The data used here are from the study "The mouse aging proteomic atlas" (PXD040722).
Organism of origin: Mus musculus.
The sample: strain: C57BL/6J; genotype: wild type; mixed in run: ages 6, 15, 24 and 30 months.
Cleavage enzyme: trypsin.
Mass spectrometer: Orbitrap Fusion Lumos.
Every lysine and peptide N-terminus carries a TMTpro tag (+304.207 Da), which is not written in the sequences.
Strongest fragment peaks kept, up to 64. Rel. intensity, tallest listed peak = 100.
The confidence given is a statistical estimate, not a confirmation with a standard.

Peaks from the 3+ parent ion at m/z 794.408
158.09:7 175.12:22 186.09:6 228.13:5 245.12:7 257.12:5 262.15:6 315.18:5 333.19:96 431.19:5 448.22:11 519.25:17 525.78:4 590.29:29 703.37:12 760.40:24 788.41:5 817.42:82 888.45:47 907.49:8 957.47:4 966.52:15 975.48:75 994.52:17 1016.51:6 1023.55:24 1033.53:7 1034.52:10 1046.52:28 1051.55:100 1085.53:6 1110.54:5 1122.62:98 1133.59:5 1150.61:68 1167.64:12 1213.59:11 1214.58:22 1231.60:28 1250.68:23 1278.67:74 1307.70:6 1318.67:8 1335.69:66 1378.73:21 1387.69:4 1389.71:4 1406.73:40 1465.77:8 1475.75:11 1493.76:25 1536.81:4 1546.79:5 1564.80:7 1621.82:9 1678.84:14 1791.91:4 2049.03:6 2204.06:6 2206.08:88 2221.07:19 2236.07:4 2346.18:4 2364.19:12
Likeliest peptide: RAGSSSGSGVQGASAGGLAADASR
Est. probability: 99%
Cleavages seen: 17 of 23 | Source protein: Filaggrin (Flg, P11088) | Protein positions: 46-69 | Taxon: Mus musculus | Measured neutral mass: 2380.202 Da | Order taken from the database: R1-G7
Assigned peaks:
- 175.12: y1
- 262.15: y2
- 333.19: y3
- 448.22: y4
- 519.25: y5
- 590.29: y6
- 703.37: y7
- 760.40: y8
- 817.42: y9
- 888.45: y10
- 975.48: y11
- 1046.52: y12
- 1231.60: y14
- 1387.69: y16
- 907.49: b7
- 994.52: b8
- 1051.55: b9
- 1150.61: b10
- 1278.67: b11
- 1335.69: b12
- 1406.73: b13
- 1493.76: b14
- 1564.80: b15
- 1621.82: b16
- 1678.84: b17
- 1791.91: b18
- 2049.03: b21
- 158.09: y1-NH3
- 245.12: y2-NH3
- 315.18: y3-H2O
- 431.19: y4-NH3
- 957.47: y11-H2O
- 1085.53: y13-H2O
- 1213.59: y14-H2O
- 1214.58: y14-NH3
- 1033.53: b9-H2O
- 1034.52: b9-NH3
- 1133.59: b10-NH3
- 1318.67: b12-NH3
- 1389.71: b13-NH3
- 1475.75: b14-H2O
- 1546.79: b15-H2O
- 1016.51: b21-NH3²⁺
- 966.52: a8
- 1023.55: a9
- 1122.62: a10
- 1250.68: a11
- 1307.70: a12
- 1378.73: a13
- 1465.77: a14
- 1536.81: a15
- 788.41: parent-H2O³⁺
- 186.09: QG internal
- 228.13: VQ internal
- 257.12: QGA internal